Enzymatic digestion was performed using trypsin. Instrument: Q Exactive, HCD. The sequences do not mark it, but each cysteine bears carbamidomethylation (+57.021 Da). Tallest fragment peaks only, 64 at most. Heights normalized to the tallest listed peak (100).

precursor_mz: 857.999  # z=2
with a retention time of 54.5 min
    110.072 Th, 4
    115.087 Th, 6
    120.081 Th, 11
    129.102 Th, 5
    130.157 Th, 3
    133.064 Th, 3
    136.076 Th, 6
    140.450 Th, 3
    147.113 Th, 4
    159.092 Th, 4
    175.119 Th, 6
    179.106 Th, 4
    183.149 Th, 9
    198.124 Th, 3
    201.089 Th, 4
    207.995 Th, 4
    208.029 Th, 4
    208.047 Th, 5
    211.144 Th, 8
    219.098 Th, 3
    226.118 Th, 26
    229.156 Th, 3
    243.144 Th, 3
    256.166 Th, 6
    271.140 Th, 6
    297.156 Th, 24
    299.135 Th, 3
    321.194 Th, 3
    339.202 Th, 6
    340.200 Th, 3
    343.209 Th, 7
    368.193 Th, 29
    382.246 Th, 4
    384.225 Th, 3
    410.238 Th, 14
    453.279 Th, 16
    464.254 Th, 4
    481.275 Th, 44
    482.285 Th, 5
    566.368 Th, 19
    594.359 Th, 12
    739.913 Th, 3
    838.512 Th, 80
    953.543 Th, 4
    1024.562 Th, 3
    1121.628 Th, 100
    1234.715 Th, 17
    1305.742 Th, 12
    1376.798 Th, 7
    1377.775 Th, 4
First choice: LPQAALPADPTALLPAR, 99%
Mods: none | Molecular formula: C78H131N21O22 | Theoretical neutral mass: 1713.9778 Da | Bonds covered: 9 of 16 | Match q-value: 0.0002 | Stretches of unproven order: L1-P2, P7-A8, P10-L14, P15-A16
Ions assigned:
* 175.119 = y1+
* 183.149 = a2+
* 198.124 = internal PQ-CO
* 211.144 = b2+
* 226.118 = internal PQ
* 256.166 = internal AAL
* 271.140 = internal QAA
* 297.156 = internal PQA
* 321.194 = b3-H2O+
* 339.202 = b3+
* 343.209 = y3+
* 368.193 = internal PQAA
* 382.246 = a4+
* 384.225 = internal QAAL
* 410.238 = b4+
* 453.279 = a5+
* 464.254 = b5-NH3+
* 481.275 = b5+
* 566.368 = a6+
* 594.359 = b6+
* 838.512 = y8+
* 953.543 = y9+
* 1121.628 = y11+
* 1234.715 = y12+
* 1305.742 = y13+
* 1376.798 = y14+